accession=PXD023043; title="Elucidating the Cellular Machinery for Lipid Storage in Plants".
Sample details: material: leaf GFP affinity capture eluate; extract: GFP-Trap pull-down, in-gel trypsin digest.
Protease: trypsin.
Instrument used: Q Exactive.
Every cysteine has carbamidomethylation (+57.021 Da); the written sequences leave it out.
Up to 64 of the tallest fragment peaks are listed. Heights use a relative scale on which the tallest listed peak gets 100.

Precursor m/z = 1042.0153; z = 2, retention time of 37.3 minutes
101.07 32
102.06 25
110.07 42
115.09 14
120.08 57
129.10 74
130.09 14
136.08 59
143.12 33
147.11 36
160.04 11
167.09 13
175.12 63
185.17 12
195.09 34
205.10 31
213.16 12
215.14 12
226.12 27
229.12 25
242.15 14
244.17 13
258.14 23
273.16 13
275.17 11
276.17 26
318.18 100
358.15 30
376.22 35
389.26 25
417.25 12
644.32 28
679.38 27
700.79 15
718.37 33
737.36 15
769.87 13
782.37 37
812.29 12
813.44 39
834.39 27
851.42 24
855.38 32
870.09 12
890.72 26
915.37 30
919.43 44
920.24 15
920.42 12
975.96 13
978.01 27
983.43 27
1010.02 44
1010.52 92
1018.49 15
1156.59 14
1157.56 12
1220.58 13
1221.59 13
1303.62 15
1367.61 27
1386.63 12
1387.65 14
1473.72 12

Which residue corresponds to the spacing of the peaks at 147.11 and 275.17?
The separation is 128.06, consistent with glutamine (Q) at residue mass 128.06.

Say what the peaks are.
[(101.07, "Imm-Q"), (102.06, "Imm-E"), (110.07, "Imm-H"), (120.08, "Imm-F"), (129.10, "y1-H2O"), (130.09, "y1-NH3"), (147.11, "y1"), (205.10, "b2"), (258.14, "y2-NH3"), (275.17, "y2"), (318.18, "b3"), (376.22, "y3"), (389.26, "a4"), (417.25, "b4"), (718.37, "y7-CH4SO"), (782.37, "y7"), (919.43, "y8"), (1010.02, "precursor-CH4SO++"), (1010.52, "precursor-CH4SO++ 13C"), (1018.49, "y9"), (1156.59, "y11-CH4SO"), (1220.58, "y11"), (1221.59, "y11 13C"), (1367.61, "y12")]

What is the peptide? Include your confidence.
#1 FGIVEGLM(ox)TTVHSM(ox)TATQK	99%

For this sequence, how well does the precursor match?
Calculation gives m/z 1042.0136, hence an error of +1.7 ppm.

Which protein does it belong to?
Glyceraldehyde-3-phosphate dehydrogenase (LOC104239159, A0A1U7XQW1, Nicotiana sylvestris), residues 170 to 188 (other genes whose proteins hold it: 3).

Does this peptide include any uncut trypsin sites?
No missed sites.